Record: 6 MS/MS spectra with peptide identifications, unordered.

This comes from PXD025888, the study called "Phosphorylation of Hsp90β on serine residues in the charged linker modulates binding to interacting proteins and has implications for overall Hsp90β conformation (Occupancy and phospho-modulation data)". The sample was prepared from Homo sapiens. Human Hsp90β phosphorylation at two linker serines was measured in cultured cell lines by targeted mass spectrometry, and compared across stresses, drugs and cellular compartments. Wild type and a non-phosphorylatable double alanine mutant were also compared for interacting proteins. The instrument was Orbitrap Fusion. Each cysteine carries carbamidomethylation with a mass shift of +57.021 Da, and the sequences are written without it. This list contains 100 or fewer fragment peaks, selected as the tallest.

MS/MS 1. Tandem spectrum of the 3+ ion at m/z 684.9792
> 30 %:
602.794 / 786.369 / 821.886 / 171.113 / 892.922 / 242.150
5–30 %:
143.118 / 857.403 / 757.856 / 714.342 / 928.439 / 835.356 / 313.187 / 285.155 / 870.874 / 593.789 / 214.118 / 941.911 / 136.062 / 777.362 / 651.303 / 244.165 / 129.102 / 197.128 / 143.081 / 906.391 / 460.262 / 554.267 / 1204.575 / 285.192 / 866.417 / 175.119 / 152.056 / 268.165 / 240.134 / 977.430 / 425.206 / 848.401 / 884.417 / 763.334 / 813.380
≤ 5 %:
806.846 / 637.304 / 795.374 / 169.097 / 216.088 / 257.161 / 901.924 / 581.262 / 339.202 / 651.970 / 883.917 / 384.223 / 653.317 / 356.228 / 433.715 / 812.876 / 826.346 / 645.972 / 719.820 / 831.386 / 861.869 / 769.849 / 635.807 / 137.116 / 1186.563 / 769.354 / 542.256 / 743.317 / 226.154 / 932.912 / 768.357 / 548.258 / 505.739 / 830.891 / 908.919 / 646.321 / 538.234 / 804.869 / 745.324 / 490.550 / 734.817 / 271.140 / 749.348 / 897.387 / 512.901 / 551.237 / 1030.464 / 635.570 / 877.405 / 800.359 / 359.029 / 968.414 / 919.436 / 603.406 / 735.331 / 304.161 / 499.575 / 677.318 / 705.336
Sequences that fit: {"VAAAAGSGPS[Phospho]PPGSPGHDRER": "99%"}
Chemical formula: C81H130N29O32P
Precursor mass error: -0.8 ppm
Bond coverage: 15 of 20
Protein: Phosphatidylinositol 4-kinase type 2-alpha (PI4K2A, Q9BTU6)
Protein positions: 38-58
Organism: Homo sapiens
Fragment assignments: y11^2 at 602.794; y16-H3PO4^2 at 786.369; y17-H3PO4^2 at 821.886; b2 at 171.113; y19-H3PO4^2 at 892.922; b3 at 242.150; a2 at 143.118; y18-H3PO4^2 at 857.403; y15-H3PO4^2 at 757.856; y14-H3PO4^2 at 714.342; y20-H3PO4^2 at 928.439; y16^2 at 835.356; b4 at 313.187; int. AAAA at 285.155; y17^2 at 870.874; y11-H2O^2 at 593.789; int. AAA at 214.118; y19^2 at 941.911; int. AA at 143.081; y18^2 at 906.391; y3 at 460.262; y10^2 at 554.267; y11 at 1204.575; a4 at 285.192; y7 at 866.417; y1 at 175.119; y20^2 at 977.430; y14^2 at 763.334; y15^2 at 806.846; y12-H3PO4^2 at 637.304; b5 at 384.223; a5 at 356.228; y7^2 at 433.715; y16-H2O^2 at 826.346; y17-H2O^2 at 861.869; y19-H2O^2 at 932.912; y9^2 at 505.739; int. HDRE at 538.234; y13^2 at 734.817; int. AAAG at 271.140; y18-H2O^2 at 897.387; y13^2 isotope at 735.331; y2 at 304.161

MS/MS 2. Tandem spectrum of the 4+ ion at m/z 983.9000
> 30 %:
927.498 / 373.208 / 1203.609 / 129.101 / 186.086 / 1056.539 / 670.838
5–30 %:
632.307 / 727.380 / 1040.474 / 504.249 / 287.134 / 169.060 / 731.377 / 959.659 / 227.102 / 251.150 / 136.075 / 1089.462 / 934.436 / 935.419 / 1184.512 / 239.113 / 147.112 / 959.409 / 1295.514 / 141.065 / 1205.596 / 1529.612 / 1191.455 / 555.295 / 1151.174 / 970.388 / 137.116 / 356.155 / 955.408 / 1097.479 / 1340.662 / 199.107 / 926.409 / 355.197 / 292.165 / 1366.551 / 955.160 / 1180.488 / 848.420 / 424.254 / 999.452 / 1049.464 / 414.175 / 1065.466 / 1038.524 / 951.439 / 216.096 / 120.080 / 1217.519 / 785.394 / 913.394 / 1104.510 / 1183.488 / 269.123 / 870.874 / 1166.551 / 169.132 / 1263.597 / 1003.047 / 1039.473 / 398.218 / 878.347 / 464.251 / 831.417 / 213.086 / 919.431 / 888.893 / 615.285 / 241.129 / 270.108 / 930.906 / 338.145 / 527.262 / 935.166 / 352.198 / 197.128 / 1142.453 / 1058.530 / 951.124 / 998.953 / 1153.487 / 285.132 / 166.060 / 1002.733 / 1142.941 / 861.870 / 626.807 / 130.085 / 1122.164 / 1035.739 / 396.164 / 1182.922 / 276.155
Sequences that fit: {"ANTSGDFEKDDDAYKT[Phospho]EDS[Phospho]DDIHFEPVVQMPEK": "95%"}
Chemical formula: C161H240N40O69P2S
Precursor mass error: +0.3 ppm
Bond coverage: 19 of 32
Fragment assignments: y8 at 927.498; y3 at 373.208; y10 at 1203.609; y1-H2O at 129.101; b2 at 186.086; y9 at 1056.539; y11^2 at 670.838; y5 at 632.307; y12^2 at 727.380; y4 at 504.249; b3 at 287.134; b2-NH3 at 169.060; y6 at 731.377; precursor-H3PO4^4 isotope at 959.659; int. EP at 227.102; int. IH at 251.150; imm Y at 136.075; y18-H3PO4^2 at 1089.462; y16-H3PO4^2 at 934.436; y1 at 147.112; precursor-H3PO4^4 at 959.409; b12 at 1295.514; b14 at 1529.612; b21-H3PO4^2 at 1191.455; int. PVVQM at 555.295; b4-H2O at 356.155; y11 at 1340.662; int. EP-CO at 199.107; y3-H2O at 355.197; int. YK at 292.165; b13 at 1366.551; b11 at 1180.488; int. PVVQ at 424.254; y17-H3PO4^2 isotope at 999.452; int. HFE at 414.175; b10 at 1065.466; y9-H2O at 1038.524; int. NT at 216.096; imm F at 120.080; b3-H2O at 269.123; b16-H3PO4^2 at 870.874; int. PV-CO at 169.132; int. IHF at 398.218; y8^2 at 464.251; y5-NH3 at 615.285; b3-NH3 at 270.108; int. IHFE at 527.262; int. PV at 197.128; y17-H3PO4^2 at 998.953; y19-H3PO4^2 at 1153.487; int. HF at 285.132; y1-NH3 at 130.085; int. HFE-H2O at 396.164; b20^2 at 1182.922; y2 at 276.155

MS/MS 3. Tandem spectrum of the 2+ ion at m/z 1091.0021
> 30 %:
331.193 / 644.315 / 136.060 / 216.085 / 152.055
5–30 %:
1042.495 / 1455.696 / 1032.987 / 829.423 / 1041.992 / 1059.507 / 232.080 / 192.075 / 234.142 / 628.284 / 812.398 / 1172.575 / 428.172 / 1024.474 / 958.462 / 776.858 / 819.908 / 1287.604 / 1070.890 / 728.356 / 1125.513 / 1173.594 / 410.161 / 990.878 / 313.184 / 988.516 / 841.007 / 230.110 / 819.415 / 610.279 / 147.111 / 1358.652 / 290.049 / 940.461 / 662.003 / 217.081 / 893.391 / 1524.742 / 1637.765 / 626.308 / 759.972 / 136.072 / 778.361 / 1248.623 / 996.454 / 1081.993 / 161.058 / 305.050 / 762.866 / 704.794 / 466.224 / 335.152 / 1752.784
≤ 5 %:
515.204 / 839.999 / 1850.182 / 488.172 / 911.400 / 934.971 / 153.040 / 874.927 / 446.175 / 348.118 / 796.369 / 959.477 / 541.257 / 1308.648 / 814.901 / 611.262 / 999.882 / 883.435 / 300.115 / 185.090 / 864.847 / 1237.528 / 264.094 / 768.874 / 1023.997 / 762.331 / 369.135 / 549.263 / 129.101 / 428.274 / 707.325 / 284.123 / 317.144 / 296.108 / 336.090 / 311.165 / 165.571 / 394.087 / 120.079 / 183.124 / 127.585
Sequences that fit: {"ESTQLS[Phospho]PADLTEGKPTDPSK": "99%"}
Chemical formula: C88H146N23O39P
Precursor mass error: +0.5 ppm
Bond coverage: 13 of 19
Protein: RNA cytosine C(5)-methyltransferase NSUN2 (NSUN2, Q08J23)
Protein positions: 451-470
Organism: Homo sapiens
Fragment assignments: y3 at 331.193; y6 at 644.315; y10-NH3 at 1042.495; y14 at 1455.696; y8 at 829.423; precursor-H3PO4^2 at 1041.992; y10 at 1059.507; y2 at 234.142; b6-H3PO4 at 628.284; y8-NH3 at 812.398; y11 at 1172.575; b4-H2O at 428.172; b10-H3PO4 at 1024.474; y9 at 958.462; b16-H3PO4^2 isotope at 819.908; y12 at 1287.604; y14^2 at 728.356; b11-H3PO4 at 1125.513; y11 isotope at 1173.594; y3-H2O at 313.184; int. TQ at 230.110; b16-H3PO4^2 at 819.415; y1 at 147.111; y13 at 1358.652; y9-H2O at 940.461; b2 at 217.081; y15-H3PO4 at 1524.742; b16-H3PO4 at 1637.765; y6-H2O at 626.308; precursor-H2O^2 at 1081.993; y15-H3PO4^2 at 762.866; b17-H3PO4 at 1752.784; b9-H3PO4 at 911.400; b4 at 446.175; b8-H3PO4 at 796.369; y9 isotope at 959.477; b5-H2O at 541.257; y17-H3PO4^2 at 883.435; b3-H2O at 300.115; int. PS at 185.090; b15-H3PO4^2 at 768.874; y1-H2O at 129.101; int. PAD at 284.123; int. STQ at 317.144; int. S[Phospho]PA at 336.090

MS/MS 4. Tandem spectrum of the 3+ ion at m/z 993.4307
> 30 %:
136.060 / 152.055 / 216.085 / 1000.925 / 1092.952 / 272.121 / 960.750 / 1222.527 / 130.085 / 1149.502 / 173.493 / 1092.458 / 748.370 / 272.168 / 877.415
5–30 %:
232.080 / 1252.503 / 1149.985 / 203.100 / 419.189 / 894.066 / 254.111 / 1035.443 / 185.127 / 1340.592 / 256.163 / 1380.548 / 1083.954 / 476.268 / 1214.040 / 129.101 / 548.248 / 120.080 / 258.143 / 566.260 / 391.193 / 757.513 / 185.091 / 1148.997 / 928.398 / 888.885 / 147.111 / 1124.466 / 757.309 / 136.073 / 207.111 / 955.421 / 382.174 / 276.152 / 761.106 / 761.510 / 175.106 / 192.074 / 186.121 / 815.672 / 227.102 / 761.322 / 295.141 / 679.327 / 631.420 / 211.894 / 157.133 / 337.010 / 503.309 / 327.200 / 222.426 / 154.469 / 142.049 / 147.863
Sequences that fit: {"TTSFFLNS[Phospho]PEKEHQEMDEGSQSLEK": "99%"}
Chemical formula: C123H189N32O50PS
Precursor mass error: +0.5 ppm
Bond coverage: 10 of 24
Protein: Protein ELYS (AHCTF1, Q8WYP5)
Protein positions: 1276-1300
Organism: Homo sapiens
Fragment assignments: y17^2 at 1000.925; y19-H3PO4^2 isotope at 1092.952; b3-H2O at 272.121; precursor-H3PO4^3 at 960.750; y21-H3PO4^2 at 1222.527; y1-NH3 at 130.085; y20-H3PO4^2 isotope at 1149.502; y19-H3PO4^2 at 1092.458; y7 at 748.370; y8 at 877.415; y11 at 1252.503; y20-H3PO4^2 2nd isotope at 1149.985; b2 at 203.100; b4-H2O at 419.189; y18-H3PO4^2 at 1035.443; y12 at 1380.548; y4 at 476.268; y1-H2O at 129.101; imm F at 120.080; y2-H2O at 258.143; b5-H2O at 566.260; b2-H2O at 185.091; y20-H3PO4^2 at 1148.997; b15^2 at 928.398; y1 at 147.111; int. SFF at 382.174; y2 at 276.152; a2 at 175.106; y3-H2O^2 at 186.121; int. PE at 227.102; int. FF at 295.141; b6-H2O at 679.327

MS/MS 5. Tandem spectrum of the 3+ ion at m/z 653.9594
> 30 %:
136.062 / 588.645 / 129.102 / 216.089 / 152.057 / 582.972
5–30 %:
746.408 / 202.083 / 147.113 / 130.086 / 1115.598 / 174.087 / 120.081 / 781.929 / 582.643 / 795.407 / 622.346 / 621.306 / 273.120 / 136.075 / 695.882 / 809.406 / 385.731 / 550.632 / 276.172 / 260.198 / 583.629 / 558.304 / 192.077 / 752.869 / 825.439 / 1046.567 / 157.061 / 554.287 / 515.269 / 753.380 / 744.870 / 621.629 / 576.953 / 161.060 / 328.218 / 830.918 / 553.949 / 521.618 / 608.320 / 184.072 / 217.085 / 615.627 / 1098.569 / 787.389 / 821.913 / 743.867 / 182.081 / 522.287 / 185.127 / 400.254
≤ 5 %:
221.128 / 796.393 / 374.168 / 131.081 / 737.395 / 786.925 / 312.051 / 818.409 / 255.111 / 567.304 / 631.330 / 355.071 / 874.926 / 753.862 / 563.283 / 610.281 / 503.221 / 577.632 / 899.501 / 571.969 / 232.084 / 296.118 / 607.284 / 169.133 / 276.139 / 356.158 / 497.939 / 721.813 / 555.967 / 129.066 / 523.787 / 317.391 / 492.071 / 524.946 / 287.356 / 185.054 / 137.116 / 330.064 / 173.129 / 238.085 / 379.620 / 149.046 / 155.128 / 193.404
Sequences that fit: {"NSATFKS[Phospho]FEDRVGT[Phospho]IK": "95%"}
Chemical formula: C79H128N22O32P2
Precursor mass error: +1.2 ppm
Bond coverage: 5 of 15
Protein: Tumor protein D54 (TPD52L2, O43399)
Protein positions: 160-175
Organism: Homo sapiens
Fragment assignments: y1-H2O at 129.102; b2 at 202.083; y1 at 147.113; y1-NH3 at 130.086; a2 at 174.087; imm F at 120.081; precursor-H3PO4^3 at 621.306; b3 at 273.120; y7-H3PO4^2 at 385.731; y2 at 260.198; y9-H3PO4 at 1046.567; y12-H3PO4^2 at 744.870; y6-H3PO4^2 at 328.218; y14-H3PO4^2 at 830.918; b2-H2O at 184.072; y4-H3PO4 at 400.254; b4 at 374.168; b3-H2O at 255.111; b5-H2O at 503.221; y8-H3PO4 at 899.501; y10-H3PO4^2 at 607.284; b4-H2O at 356.158; y9-H3PO4^2 at 523.787; b2-NH3 at 185.054

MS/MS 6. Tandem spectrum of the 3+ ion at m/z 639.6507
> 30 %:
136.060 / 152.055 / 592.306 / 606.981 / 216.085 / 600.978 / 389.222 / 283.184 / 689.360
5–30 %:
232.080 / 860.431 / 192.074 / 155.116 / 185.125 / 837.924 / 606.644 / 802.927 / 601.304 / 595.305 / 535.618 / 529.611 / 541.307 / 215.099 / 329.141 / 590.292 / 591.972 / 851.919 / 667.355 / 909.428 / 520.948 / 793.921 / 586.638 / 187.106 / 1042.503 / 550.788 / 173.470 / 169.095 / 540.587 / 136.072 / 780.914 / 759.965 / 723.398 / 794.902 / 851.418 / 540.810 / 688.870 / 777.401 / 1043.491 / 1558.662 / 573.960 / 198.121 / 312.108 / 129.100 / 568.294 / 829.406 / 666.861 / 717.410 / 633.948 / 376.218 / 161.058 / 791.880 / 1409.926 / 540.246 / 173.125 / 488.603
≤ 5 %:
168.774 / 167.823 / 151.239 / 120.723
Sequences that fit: {"VDNLTYR[Label:13C(6)15N(4)]TS[Phospho]PDTLR[Label:13C(6)15N(4)]R[Label:13C(6)15N(4)]": "90%", "VDNLTYR[Label:13C(6)15N(4)]T[Phospho]SPDTLR[Label:13C(6)15N(4)]R[Label:13C(6)15N(4)]": "5%"}
Localization is not certain.
Chemical formula: C58[13C]18H128N13[15N]12O29P
Precursor mass error: +0.4 ppm
Bond coverage: 6 of 14
Protein: Serine/arginine-rich splicing factor 2 (SRSF2, Q01130)
Protein positions: 18-32
Organism: Homo sapiens
Fragment assignments for the leading candidate: precursor-H3PO4^3 at 606.981; y6^2 at 389.222; y4^2 at 283.184; y11-H3PO4^2 at 689.360; y14-H3PO4^2 at 860.431; y1 at 185.125; y13-H3PO4^2 at 802.927; b2 at 215.099; b3 at 329.141; y13^2 at 851.919; y14^2 at 909.428; a2 at 187.106; b9-H3PO4 at 1042.503; imm Y at 136.072; b9-H3PO4 isotope at 1043.491